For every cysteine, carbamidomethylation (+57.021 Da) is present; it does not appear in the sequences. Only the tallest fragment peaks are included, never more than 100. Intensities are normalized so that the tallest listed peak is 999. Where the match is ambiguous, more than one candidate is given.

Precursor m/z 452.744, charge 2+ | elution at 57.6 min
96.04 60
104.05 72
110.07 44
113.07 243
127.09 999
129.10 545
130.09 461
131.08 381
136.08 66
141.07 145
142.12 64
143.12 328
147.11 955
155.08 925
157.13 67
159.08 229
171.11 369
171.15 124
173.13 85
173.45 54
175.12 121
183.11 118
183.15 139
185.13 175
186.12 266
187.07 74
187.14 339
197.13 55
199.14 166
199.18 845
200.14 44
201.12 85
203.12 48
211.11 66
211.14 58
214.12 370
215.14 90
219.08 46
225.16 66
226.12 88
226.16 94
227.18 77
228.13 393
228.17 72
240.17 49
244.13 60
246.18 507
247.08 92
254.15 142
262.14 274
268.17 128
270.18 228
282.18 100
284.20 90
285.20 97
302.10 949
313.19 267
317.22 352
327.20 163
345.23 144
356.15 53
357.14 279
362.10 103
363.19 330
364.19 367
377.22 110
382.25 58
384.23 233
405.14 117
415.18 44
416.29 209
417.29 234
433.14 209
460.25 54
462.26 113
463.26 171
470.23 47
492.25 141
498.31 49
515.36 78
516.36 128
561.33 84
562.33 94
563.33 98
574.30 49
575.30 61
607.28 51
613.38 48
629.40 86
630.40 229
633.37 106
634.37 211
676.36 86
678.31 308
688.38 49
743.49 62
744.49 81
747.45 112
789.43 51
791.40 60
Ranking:
1) LIADDMVK	99%
Modified residues: none | Neutral mass: 903.473 Da | Stretches of unproven order: none
Labelled peaks: y1 at 147.11 | a2 at 199.18 | y1-H2O at 129.10 | y2 at 246.18 | y1-NH3 at 130.09 | y6 at 678.31 | y4 at 492.25 | y3 at 377.22 | b2 at 227.18 | y2-H2O at 228.17 | immonium M at 104.05 | y7 at 791.40 | y5 at 607.28

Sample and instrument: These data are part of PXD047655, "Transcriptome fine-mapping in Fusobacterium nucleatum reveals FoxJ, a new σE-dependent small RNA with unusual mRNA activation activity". Origin (species): Fusobacterium nucleatum subsp. nucleatum ATCC 23726. The peptides result from digestion with trypsin. Fragmentation: HCD; instrument: Orbitrap Fusion.